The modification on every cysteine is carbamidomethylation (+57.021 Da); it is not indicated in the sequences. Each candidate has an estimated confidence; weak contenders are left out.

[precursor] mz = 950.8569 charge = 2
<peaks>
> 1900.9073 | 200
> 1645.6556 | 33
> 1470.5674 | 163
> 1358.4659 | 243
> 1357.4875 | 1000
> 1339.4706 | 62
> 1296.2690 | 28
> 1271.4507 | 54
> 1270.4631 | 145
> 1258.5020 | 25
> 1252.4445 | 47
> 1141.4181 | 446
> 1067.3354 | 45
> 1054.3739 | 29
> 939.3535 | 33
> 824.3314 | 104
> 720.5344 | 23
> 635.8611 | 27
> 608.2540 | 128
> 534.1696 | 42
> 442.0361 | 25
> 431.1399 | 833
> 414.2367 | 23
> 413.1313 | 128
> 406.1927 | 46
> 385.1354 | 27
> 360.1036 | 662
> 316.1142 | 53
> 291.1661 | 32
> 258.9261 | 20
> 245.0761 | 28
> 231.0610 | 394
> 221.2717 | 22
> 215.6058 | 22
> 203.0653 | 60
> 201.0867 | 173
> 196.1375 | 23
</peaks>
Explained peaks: 291.1661 [y3 +GSK] | 406.1927 [y4 +D] | 608.2540 [y6 +SD] | 824.3314 [y8 +SE] | 939.3535 [y9 +D] | 1054.3739 [y10 +D] | 1141.4181 [y11 +S] | 1270.4631 [y12 +E] | 1357.4875 [y13 +S] | 1470.5674 [y14 +I] | 231.0610 [b2 +DD] | 360.1036 [b3 +E] | 431.1399 [b4 +A] | 1252.4445 [y12-H2O] | 1339.4706 [y13-H2O] | 413.1313 [b4-H2O] | 203.0653 [a2] | 201.0867 [internal-EA] | 245.0761 [internal-DE] | 316.1142 [internal-DEA]
Ranking: {"DDEAISESDDSESDDGSK": 0.99}
Modifications: none | Elemental formula: C71H109N19O42 | Monoisotopic mass: 1899.6977 Da | Precursor mass error: +0.8 ppm | Matched intensity: 84% | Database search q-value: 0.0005 | Source protein: WD repeat-containing protein 89 (CELE_T18D3.1, Q22540) | Organism: Caenorhabditis elegans | Neutral mass: 1899.699 Da | Order not fixed by the main ion series: S11-E12, S13-D14, G16-K18

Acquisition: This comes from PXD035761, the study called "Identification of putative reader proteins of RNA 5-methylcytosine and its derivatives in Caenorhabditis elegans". The sample comes from Caenorhabditis elegans. Recorded for this sample: material: whole worm lysate, RNA bait pulldown; time: gravid adult; medium: NGM plates with E. coli HB101. enzyme=trypsin. The mass spectrometer was Q Exactive. Fragment peaks have been charge-reduced to 1+ wherever their charge could be determined.